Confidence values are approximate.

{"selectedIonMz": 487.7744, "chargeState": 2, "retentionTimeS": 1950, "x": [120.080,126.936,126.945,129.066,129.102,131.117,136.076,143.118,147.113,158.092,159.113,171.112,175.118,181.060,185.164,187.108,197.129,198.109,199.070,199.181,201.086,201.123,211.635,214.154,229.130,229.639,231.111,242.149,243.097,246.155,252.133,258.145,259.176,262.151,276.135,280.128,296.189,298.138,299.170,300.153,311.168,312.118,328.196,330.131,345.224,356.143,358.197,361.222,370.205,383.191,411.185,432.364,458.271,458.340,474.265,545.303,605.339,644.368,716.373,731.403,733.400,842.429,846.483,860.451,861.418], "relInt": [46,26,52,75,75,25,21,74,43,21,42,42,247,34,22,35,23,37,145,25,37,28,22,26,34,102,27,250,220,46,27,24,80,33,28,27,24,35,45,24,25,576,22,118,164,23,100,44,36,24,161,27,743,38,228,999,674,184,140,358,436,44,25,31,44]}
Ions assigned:
mz,ion
458.271,y4
605.339,y5
733.400,y6
242.149,b3
175.118,y1
716.373,y6-NH3
229.639,y4^2
358.197,y6-H2O^2
129.066,b2
120.080,immonium F
299.170,internal GLQ
361.222,y3
370.205,b4
262.151,y2
214.154,a3
846.483,y7
158.092,y1-NH3
ID: AGLQFPVSR (confident)
PTMs: none
Molecular formula: C44H71N13O12
Calculated mass: 973.5345 Da
Precursor mass error: -0.3 ppm
Protein: Histone H2A (H2afy, A0A2B4SBA0)
Residues: 21-29
Taxon: Stylophora pistillata
Order not fixed by the main ion series: A1-G2

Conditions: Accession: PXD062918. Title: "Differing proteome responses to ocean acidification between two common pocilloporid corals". Organism: Stylophora pistillata. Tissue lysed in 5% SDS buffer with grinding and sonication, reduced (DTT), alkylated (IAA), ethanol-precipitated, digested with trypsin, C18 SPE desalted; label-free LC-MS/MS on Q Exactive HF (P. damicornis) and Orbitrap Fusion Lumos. The sample: material: whole body tissue; treatment: seawater pCO2 ~940 ppm; time: 62 days; medium: seawater at 28 C; method: Q Exactive HF, label-free. The proteins underwent trypsin digestion. The method of fragmentation was HCD.